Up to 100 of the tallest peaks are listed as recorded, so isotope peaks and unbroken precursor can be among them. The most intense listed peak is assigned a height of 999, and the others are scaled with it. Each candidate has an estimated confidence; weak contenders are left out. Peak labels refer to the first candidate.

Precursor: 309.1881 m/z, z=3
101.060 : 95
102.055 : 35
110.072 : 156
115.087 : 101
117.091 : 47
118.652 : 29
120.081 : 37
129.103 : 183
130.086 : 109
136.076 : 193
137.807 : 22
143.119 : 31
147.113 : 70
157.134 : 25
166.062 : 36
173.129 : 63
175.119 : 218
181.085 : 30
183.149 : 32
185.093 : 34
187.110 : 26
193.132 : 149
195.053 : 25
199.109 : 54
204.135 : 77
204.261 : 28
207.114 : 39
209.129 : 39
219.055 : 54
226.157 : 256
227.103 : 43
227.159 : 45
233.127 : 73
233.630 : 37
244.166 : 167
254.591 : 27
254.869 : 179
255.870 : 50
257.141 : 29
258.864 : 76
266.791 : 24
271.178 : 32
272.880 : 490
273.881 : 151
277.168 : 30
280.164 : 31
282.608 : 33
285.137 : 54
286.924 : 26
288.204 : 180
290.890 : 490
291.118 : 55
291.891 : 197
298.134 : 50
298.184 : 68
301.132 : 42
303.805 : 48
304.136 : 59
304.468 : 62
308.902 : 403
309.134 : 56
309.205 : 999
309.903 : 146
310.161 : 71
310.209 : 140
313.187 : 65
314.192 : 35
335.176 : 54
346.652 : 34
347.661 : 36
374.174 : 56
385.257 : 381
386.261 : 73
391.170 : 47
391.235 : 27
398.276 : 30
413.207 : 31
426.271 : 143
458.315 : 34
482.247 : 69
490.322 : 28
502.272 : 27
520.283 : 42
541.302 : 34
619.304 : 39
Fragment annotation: 175.119 y1 +R, 288.204 y2 +L, 385.257 y3 +P, 193.132 y3^2, 226.157 b2 +KP, 313.187 b3 +S, 426.271 b4 +L, 541.302 b5 +D, 271.178 y2-NH3, 298.184 y5-H2O^2, 209.129 b2-NH3, 398.276 a4, 413.207 int(PSLD), 227.159 b2+i, 386.261 y3+i
Putative peptide: KPSLDPLR (confidence 0.99)
Modified residues: none
Formula: C41H72N12O12
Error: +3.5 ppm
Intensity explained: 21%
Bonds covered: 6 of 7
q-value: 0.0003
Organism: Saccharomyces cerevisiae

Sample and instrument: Organism: Saccharomyces cerevisiae. Sample details: material: mitochondria; genotype: fmp40 deletion; method: Orbitrap Exploris 480, DDA positive mode. Cleavage enzyme: trypsin. The peptide ions were fragmented by HCD.